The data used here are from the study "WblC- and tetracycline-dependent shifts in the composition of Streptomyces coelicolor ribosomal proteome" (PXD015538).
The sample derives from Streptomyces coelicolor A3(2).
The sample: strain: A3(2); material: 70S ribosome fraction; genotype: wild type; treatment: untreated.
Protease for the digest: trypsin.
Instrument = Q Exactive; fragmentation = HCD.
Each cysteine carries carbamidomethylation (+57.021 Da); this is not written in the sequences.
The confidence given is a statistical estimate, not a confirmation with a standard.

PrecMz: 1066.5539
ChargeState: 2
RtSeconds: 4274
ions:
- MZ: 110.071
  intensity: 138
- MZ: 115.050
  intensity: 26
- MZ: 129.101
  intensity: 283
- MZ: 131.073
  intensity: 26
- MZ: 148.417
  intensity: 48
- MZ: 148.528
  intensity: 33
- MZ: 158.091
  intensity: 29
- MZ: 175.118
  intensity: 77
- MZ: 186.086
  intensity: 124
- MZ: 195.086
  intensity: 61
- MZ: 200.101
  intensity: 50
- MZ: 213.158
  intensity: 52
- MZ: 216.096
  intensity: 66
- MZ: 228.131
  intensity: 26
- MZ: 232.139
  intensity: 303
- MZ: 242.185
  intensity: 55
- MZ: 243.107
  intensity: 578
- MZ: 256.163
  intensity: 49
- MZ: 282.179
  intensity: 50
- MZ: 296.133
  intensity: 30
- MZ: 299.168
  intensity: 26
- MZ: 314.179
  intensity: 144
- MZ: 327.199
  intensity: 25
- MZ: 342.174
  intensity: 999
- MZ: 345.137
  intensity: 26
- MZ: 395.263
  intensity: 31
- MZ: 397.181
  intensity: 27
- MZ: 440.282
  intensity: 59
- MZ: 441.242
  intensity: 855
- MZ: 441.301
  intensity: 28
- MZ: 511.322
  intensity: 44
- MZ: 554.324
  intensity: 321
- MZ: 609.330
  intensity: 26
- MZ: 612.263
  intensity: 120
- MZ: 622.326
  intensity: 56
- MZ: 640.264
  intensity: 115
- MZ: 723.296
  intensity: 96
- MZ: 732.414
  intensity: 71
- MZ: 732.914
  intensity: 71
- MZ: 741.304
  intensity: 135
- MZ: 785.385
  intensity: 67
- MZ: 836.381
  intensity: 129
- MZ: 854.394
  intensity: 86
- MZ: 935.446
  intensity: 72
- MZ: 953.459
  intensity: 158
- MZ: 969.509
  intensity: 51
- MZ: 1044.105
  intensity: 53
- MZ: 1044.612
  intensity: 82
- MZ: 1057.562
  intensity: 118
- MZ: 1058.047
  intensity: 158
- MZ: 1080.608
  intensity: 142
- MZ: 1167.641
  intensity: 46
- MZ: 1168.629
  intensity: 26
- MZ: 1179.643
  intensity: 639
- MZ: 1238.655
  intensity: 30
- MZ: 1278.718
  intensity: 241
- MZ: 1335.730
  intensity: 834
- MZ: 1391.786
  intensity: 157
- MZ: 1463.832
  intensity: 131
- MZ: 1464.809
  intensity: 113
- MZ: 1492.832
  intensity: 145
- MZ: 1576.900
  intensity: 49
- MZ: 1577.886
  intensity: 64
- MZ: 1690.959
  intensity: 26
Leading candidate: SQETGHTIVPLALYFKDGR
Probability: 99%
Alternatives: nothing close
Mods: none | Theoretical neutral mass: 2131.1062 Da | Intensity explained: 34% | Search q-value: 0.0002 | Species: Streptomyces coelicolor | Observed mass: 2131.093 Da | Order taken from the database: S1-Q2, T4-H6, P10-L11, A12-L13, F15-D17
Peak assignments: [(110.071, "H immonium"), (158.091, "y1-NH3"), (175.118, "y1"), (216.096, "b2"), (232.139, "y2"), (282.179, "int(PLA)"), (296.133, "int(TGH)"), (345.137, "b3"), (395.263, "int(PLAL)"), (397.181, "int(TGHT)"), (622.326, "y5"), (640.264, "b6"), (723.296, "b7-H2O"), (741.304, "b7"), (785.385, "y6"), (836.381, "b8-H2O"), (854.394, "b8"), (935.446, "b9-H2O"), (953.459, "b9"), (969.509, "y8"), (1058.047, "parent-NH3(2+)"), (1179.643, "y10"), (1278.718, "y11"), (1391.786, "y12"), (1492.832, "y13")]